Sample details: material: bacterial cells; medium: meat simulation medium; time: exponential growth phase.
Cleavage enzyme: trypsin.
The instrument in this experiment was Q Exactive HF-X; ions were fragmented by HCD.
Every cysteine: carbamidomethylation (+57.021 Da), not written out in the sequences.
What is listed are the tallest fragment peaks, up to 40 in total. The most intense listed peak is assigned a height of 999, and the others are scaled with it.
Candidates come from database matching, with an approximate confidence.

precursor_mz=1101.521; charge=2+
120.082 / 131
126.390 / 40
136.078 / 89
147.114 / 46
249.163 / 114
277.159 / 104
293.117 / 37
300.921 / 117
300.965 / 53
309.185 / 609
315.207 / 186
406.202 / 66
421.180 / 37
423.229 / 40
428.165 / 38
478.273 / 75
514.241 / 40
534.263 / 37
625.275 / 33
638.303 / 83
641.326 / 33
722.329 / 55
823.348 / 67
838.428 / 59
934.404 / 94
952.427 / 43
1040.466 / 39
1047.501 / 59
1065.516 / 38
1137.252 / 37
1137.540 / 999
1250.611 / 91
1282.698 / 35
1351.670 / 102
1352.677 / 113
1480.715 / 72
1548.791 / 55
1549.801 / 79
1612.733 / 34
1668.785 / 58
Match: LYEQGMETIPSDTVCYPAK
Confidence in the match: 99%
Lower-ranked matches: nothing close
Cleavages seen: 12 of 18
Protein's organism: Carnobacterium maltaromaticum
Stretches of unproven order: L1-Y2, G5-M6, P10-D12, T13-V14, P17-A18
Annotation: immonium Y (136.078), y1 (147.114), a2 (249.163), b2 (277.159), int. YE (293.117), y3 (315.207), b3 (406.202), int. YEQ (421.180), y4 (478.273), b4 (534.263), y5 (638.303), b6 (722.329), y7 (838.428), b8-H2O (934.404), b8 (952.427), b9-H2O (1047.501), b9 (1065.516), y10 (1137.540), y11 (1250.611), y12 (1351.670), y12 M+1 (1352.677), y13 (1480.715), y15 (1668.785)